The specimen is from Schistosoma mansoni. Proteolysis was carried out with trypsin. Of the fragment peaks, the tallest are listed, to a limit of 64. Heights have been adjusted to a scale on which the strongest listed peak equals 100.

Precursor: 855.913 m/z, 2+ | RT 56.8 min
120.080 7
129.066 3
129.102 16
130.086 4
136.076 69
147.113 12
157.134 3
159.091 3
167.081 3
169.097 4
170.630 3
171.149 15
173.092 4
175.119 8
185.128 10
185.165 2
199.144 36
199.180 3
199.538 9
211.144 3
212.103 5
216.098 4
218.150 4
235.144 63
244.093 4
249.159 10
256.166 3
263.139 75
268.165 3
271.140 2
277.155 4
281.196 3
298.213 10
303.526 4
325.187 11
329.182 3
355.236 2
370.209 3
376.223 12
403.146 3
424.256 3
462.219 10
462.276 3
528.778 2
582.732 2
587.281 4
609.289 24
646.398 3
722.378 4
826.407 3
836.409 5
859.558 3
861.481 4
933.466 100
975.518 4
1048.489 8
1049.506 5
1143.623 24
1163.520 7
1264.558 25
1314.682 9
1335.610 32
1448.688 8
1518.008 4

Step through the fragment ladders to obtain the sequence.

The precursor is at m/z 855.913, its charge is 2+, and its neutral mass is 1709.811 Da.

For the y series, read from the C-terminus and start from water plus a proton (19.018):
y1 147.113: +128.095 = K
y2 218.150: +71.037 = A
y4 462.219: +244.069 = possibly D + E, or M(+15.99) + P (order not shown)
y5 609.289: +147.070 = F
y6 722.378: +113.089 = L/I
y7 836.409: +114.031 = N
y8 933.466: +97.057 = P
y9 1048.489: +115.023 = D
y10 1163.520: +115.031 = D
y11 1264.558: +101.038 = T
y12 1335.610: +71.052 = A
y13 1448.688: +113.078 = L/I
From: last y ion; to: whole peptide (MH+); difference: 262.13 = possibly V + Y (order not shown)

The b series is read from the N-terminus and starts from a proton (1.007):
b2 263.139: +262.132 = possibly V + Y (order not shown)
b3 376.223: +113.084 = L/I

What the steps support is [262.132 Da]LATDDPNLF[244.069 Da]AK; they leave the rest open. I and L are not distinguished.

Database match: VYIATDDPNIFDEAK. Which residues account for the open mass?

The gap of 262.132 is VY, calculated 262.132.
The gap of 244.069 is DE, calculated 244.070.
The whole peptide comes to 1709.815 Da, against 1709.811 measured.

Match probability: 99%
Peak identities: 120.080 -> imm(F) | 129.102 -> y1-18 | 130.086 -> y1-17 | 136.076 -> imm(Y) | 147.113 -> y1 | 157.134 -> int. IA-28 | 173.092 -> int. AT | 185.128 -> int. IA | 212.103 -> int. PN | 218.150 -> y2 | 235.144 -> a2 | 249.159 -> int. YI-28 | 263.139 -> b2 | 277.155 -> int. YI | 325.187 -> int. PNI | 329.182 -> y3-18 | 376.223 -> b3 | 403.146 -> int. ATDD | 462.219 -> y4 | 587.281 -> int. PNIFD | 609.289 -> y5 | 722.378 -> y6 | 836.409 -> y7 | 933.466 -> y8 | 1048.489 -> y9 | 1163.520 -> y10 | 1264.558 -> y11 | 1335.610 -> y12 | 1448.688 -> y13
Further peaks fit a co-eluting peptide: VVVVGNPANTNALALMK (2+), giving 199.144 -> b2 | 298.213 -> b3 | 462.276 -> y4 | 646.398 -> y6 | 861.481 -> y8 | 1143.623 -> y11 | 1314.682 -> y13